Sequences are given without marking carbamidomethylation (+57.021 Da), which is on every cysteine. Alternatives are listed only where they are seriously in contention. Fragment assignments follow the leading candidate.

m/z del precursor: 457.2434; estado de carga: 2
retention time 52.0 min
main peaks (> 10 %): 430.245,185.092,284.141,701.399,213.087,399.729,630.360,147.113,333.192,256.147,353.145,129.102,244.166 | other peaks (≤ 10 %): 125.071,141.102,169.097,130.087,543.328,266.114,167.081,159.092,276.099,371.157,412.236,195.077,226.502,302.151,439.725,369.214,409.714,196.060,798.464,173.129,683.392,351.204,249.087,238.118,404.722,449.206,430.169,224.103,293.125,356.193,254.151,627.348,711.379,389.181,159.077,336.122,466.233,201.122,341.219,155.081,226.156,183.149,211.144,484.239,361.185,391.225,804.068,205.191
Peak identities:
430.245 → y3
185.092 → a2
284.141 → PW internal
701.399 → y6
213.087 → b2
399.729 → y7^2
147.113 → y1
333.192 → y2
256.147 → PW-28 internal
353.145 → b4-18
129.102 → y1-18
130.087 → y1-17
543.328 → y4
159.092 → imm(W)
371.157 → b4
412.236 → y3-18
195.077 → b2-18
369.214 → PSAI internal
683.392 → y6-18
351.204 → y6^2
159.077 → SA internal
466.233 → b5-18
183.149 → IP-28 internal
211.144 → IP internal
484.239 → b5
Sequence: DPSAIPWK (confidence 0.85); DPASIPWK (confidence 0.15)
The peaks leave doubt about the order of one residue pair.
Modified residues: none
Formula: C43H64N10O12
Mass error: +1.9 ppm
Share of listed intensity explained: 73%
Bonds covered: 6 of 7
From protein: Glyceraldehyde-3-phosphate dehydrogenase (SEUCBS140593_008336, A0ABP0CLC3)
Protein positions: 80-87
Precursor neutral mass: 912.472 Da
Order not fixed by the main ion series: S3-A4

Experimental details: Biological source: Sporothrix sp. Extracellular vesicles were isolated from two sporotrichosis agents, Sporothrix brasiliensis and Sporothrix schenckii, grown on solid medium, and their protein cargo was characterised by label-free proteomics to find shared and species-specific components. Three biological replicates per species were run, mostly in technical duplicate. Digestion: trypsin. Setup: Orbitrap Exploris 480, HCD.